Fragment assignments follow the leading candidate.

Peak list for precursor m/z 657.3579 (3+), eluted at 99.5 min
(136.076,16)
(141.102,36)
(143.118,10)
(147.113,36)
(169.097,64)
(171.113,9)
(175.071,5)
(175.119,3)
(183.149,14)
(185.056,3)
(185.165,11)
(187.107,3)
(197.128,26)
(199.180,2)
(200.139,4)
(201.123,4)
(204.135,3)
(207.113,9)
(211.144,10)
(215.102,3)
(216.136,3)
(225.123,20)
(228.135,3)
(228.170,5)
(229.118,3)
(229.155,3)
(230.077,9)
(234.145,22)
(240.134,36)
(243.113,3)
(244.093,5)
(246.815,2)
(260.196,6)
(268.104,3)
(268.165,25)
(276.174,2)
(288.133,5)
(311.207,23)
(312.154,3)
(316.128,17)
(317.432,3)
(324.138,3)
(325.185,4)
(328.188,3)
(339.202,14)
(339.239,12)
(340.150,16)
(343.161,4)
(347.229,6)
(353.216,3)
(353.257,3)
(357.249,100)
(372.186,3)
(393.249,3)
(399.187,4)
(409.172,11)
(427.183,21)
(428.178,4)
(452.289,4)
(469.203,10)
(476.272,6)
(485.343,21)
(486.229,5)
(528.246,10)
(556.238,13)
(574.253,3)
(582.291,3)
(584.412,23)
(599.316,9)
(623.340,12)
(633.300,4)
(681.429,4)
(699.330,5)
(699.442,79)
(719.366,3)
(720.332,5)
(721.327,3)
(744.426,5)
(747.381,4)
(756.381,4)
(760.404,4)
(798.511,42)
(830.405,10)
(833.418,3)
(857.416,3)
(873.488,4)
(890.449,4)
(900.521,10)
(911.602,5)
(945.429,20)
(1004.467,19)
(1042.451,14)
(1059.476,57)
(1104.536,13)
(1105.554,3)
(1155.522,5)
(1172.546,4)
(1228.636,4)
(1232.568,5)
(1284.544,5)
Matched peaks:
y1 +K: 147.113
y2 +L: 260.196
y3 +P: 357.249
y4 +K: 485.343
y5 +V: 584.412
y6 +D: 699.442
y7 +V: 798.511
y8 +L: 911.602
y15^2: 873.488
b2 +(pyro)-QL: 225.123
b3 +D: 340.150
b4 +S: 427.183
b5 +F: 574.253
b7 +KQ: 830.405
b8 +D: 945.429
b9 +N: 1059.476
b10 +L: 1172.546
y3-H2O: 339.239
y6-H2O: 681.429
b2-H2O: 207.113
b4-H2O: 409.172
b5-H2O: 556.238
b6-NH3^2: 343.161
b9-NH3: 1042.451
b10-NH3: 1155.522
a2: 197.128
a3: 312.154
a4: 399.187
internal-PL-CO: 183.149
internal-VD-CO: 187.107
internal-NL-CO: 200.139
internal-LD-CO: 201.123
internal-PL: 211.144
internal-VD: 215.102
internal-NL: 228.135
internal-VK: 228.170
internal-LD: 229.118
internal-DN: 230.077
internal-QD: 244.093
internal-LVD: 328.188
internal-KQD: 372.186
internal-KQDN: 486.229
Plausible peptides: {"(pyro)-QLDSFKQDNLVDVKPLK": "99%"}
Mods: cyclisation to pyroglutamate on the N-terminus; Formula: C89H144N22O28; Precursor error: -0.1 ppm; Neutral mass: 1969.052 Da
Probable co-eluting peptide: APAVLGNNEVDEHFELSK/3 at m/z 656.99, with b2 169.097, y2 234.145, b3 240.134, b4 339.202, y3 347.229, b5 452.289, y4 476.272, y5 623.340, y6 760.404, y8 1004.467

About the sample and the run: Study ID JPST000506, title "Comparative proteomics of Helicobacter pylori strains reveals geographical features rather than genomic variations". Digest: trypsin.